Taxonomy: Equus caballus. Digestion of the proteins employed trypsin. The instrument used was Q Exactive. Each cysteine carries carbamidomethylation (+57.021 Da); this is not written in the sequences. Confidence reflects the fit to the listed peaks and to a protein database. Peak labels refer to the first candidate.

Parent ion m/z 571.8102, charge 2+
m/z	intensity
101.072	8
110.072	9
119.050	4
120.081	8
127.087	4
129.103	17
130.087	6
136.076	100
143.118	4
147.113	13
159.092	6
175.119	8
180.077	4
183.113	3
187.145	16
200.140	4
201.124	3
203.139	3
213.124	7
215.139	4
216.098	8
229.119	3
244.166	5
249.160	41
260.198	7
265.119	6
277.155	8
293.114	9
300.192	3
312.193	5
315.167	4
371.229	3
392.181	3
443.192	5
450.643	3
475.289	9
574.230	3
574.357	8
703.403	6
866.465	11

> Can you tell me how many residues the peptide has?
The peptide is 9 residues long.

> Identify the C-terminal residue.
K (lysine).

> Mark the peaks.
147.113 is y1 | 260.198 is y2 | 475.289 is y4 | 574.357 is y5 | 703.403 is y6 | 866.465 is y7 | 277.155 is b2 | 129.103 is y1-H2O | 130.087 is y1-NH3 | 371.229 is y3-NH3 | 249.160 is a2 | 201.124 is internal EV-CO | 216.098 is internal SQ | 229.119 is internal EV | 265.119 is internal YE-CO | 293.114 is internal YE | 315.167 is internal VSQ | 392.181 is internal YEV | 101.072 is imm Q | 136.076 is imm Y

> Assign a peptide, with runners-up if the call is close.
YLYEVSQLK (almost certain)

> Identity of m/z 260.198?
Assignment for m/z 260.198: y2, i.e. the last 2 residues (LK), charge 1+.

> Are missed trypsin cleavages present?
The peptide contains none.

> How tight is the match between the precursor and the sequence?
The error is +3.4 ppm, given a calculated m/z of 571.8082.